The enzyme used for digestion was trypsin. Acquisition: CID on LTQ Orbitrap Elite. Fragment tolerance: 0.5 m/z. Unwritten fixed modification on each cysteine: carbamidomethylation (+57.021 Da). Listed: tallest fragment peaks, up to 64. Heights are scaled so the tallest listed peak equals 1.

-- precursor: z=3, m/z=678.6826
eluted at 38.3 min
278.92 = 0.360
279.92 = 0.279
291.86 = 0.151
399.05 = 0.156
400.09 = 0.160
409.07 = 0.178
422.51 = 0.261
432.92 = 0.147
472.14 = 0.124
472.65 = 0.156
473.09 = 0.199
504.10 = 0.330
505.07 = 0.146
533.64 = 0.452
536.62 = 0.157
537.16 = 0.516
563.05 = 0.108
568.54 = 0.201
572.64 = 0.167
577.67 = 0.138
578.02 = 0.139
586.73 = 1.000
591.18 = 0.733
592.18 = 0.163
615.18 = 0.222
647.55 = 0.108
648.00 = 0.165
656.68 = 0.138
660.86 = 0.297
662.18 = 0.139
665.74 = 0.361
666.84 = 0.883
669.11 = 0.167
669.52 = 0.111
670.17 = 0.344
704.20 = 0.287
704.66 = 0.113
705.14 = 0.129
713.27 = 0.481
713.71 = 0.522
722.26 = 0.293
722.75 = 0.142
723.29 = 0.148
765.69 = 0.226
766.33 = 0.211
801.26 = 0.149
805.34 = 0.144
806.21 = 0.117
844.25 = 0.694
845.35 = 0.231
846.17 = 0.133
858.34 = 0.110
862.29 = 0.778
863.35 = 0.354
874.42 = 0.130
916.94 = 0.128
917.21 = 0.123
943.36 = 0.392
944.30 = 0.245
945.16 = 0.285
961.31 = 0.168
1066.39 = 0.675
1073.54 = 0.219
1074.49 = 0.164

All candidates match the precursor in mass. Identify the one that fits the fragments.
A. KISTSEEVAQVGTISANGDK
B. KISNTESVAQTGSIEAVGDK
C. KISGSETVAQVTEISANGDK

Answer: A

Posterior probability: 99%
Labelled peaks: 586.73 -> b11++, 862.29 -> y9, 591.18 -> y6, 844.25 -> y9-H2O or y17-H2O++, 537.16 -> b10++, 713.27 -> b14-H2O++, 665.74 -> b13++, 863.35 -> y9 isotope, 504.10 -> y5, 722.26 -> b14++, 704.20 -> y7, 765.69 -> b15++, 615.18 -> b12++, 1073.54 -> b10, 473.09 -> b9++, 961.31 -> y10, 1074.49 -> b10 isotope, 592.18 -> y6 isotope, 801.26 -> b16++, 505.07 -> y5 isotope, 805.34 -> y8, 577.67 -> b11-H2O++, 656.68 -> b13-H2O++, 874.42 -> b8, 858.34 -> b17++